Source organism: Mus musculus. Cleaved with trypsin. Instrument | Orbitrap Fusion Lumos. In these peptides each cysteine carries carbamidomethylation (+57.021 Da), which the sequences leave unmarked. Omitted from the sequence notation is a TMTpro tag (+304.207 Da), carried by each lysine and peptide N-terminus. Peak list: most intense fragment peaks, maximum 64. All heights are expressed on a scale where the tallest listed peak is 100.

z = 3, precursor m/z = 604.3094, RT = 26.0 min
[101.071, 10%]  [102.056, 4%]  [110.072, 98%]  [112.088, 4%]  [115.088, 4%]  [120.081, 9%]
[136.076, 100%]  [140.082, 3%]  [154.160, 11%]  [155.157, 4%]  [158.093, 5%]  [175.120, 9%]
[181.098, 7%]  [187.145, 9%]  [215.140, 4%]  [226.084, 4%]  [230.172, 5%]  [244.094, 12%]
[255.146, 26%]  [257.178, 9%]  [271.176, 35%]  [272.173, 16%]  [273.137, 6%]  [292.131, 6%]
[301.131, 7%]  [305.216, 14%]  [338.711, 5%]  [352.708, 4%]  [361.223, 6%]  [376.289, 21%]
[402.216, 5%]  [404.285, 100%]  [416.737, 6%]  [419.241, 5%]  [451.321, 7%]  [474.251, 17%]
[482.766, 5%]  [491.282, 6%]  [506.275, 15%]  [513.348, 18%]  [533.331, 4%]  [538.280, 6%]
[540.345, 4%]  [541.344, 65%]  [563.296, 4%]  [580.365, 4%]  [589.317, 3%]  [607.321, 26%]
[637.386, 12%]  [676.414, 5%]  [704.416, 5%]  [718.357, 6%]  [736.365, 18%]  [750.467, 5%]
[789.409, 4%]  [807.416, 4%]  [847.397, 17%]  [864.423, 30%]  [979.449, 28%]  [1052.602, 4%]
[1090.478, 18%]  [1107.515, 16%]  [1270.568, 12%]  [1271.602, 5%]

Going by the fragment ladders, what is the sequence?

Given a precursor m/z of 604.3094 and a charge of 3+, the neutral mass equals 1809.906 Da.

Here is the y series, read from the C-terminus and starting from water plus a proton (19.018):
y1 175.120: +156.102 = R
y2 272.173: +97.053 = P
y3 419.241: +147.068 = F
y4 506.275: +87.034 = S
y5 607.321: +101.046 = T
y6 736.365: +129.044 = E
y7 864.423: +128.058 = Q
y8 979.449: +115.026 = D
y9 1107.515: +128.066 = Q
y10 1270.568: +163.053 = Y
MH+ exceeds the last y ion by 540.35, corresponding to possibly H + V, after taking off the terminal +304.21 (order not shown)

We read the b series from the N-terminus, starting from a proton (1.007):
b1 404.285: +403.278 = V with the terminal +304.21
b2 541.344: +137.059 = H
b3 704.416: +163.072 = Y

Calculated mass 1809.897 Da; matched peptide VHYQDQETSFPR.

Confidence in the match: very strong, 99%
Annotation: y1+ +R 175.120, y2+ +P 272.173, y3+ +F 419.241, y4+ +S 506.275, y5+ +T 607.321, y6+ +E 736.365, y7+ +Q 864.423, y8+ +D 979.449, y9+ +Q 1107.515, y10+ +Y 1270.568, b1+ +V 404.285, b2+ +H 541.344, b2++ 271.176, b3+ +Y 704.416, b3++ 352.708, b4++ +Q 416.737, b5++ +D 474.251, b6++ +Q 538.280, y1-NH3+ 158.093, y2-NH3+ 255.146, y3-NH3+ 402.216, y5-H2O+ 589.317, y6-H2O+ 718.357, y7-NH3+ 847.397, y9-NH3+ 1090.478, a1+ 376.289, a2+ 513.348, a3+ 676.414, internal QD 244.094, internal HY-CO 273.137, internal YQ 292.131, internal HY 301.131, imm(Q) 101.071, imm(E) 102.056, imm(H) 110.072, imm(R-NH3) 112.088, imm(F) 120.081, imm(Y) 136.076, whole tag 305.216